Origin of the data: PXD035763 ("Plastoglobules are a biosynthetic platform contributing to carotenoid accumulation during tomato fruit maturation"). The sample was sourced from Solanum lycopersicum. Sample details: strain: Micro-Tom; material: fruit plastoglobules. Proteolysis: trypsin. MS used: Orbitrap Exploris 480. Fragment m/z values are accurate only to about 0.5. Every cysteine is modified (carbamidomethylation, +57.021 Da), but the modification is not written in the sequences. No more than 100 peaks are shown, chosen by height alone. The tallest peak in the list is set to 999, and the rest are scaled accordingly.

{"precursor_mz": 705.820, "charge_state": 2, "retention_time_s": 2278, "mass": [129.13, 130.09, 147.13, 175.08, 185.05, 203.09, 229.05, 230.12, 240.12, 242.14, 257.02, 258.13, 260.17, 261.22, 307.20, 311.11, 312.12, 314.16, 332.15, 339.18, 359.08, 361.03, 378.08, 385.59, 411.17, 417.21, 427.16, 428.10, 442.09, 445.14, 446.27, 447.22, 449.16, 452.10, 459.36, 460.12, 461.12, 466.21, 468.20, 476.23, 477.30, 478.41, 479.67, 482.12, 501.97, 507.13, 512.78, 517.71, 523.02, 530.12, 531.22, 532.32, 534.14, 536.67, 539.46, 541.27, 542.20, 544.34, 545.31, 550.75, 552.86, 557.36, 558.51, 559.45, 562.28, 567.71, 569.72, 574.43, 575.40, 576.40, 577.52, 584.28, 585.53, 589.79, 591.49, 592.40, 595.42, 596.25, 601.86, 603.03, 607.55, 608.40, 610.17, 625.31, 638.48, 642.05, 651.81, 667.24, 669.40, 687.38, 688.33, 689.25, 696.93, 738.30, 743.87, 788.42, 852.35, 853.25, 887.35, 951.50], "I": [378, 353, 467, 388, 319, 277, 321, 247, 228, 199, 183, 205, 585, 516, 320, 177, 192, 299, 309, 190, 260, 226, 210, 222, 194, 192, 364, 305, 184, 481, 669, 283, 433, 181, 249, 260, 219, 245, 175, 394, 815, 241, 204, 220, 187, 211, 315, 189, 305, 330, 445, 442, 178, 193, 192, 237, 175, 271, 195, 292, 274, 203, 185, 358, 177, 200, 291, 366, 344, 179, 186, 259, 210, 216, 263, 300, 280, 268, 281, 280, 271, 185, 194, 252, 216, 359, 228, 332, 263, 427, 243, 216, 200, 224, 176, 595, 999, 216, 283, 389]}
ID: TTEQVNAAM[+15.9949]AACK
Posterior probability: 99%
Next best: none close
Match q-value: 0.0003
Residues whose order the peaks leave open: A8-M9
Explained peaks: 147.13 y1 +K | 307.20 y2 +C | 378.08 y3 +A | 449.16 y4 +A | 667.24 y6 +AM[+15.9949] | 738.30 y7 +A | 852.35 y8 +N | 951.50 y9 +V | 476.23 y9 2+ | 203.09 b2 +TT | 332.15 b3 +E | 460.12 b4 +Q | 559.45 b5 +V | 129.13 y1-H2O | 185.05 b2-H2O | 314.16 b3-H2O | 442.09 b4-H2O | 541.27 b5-H2O | 175.08 a2 | 696.93 precursor-H2O 2+ | 853.25 y8 13C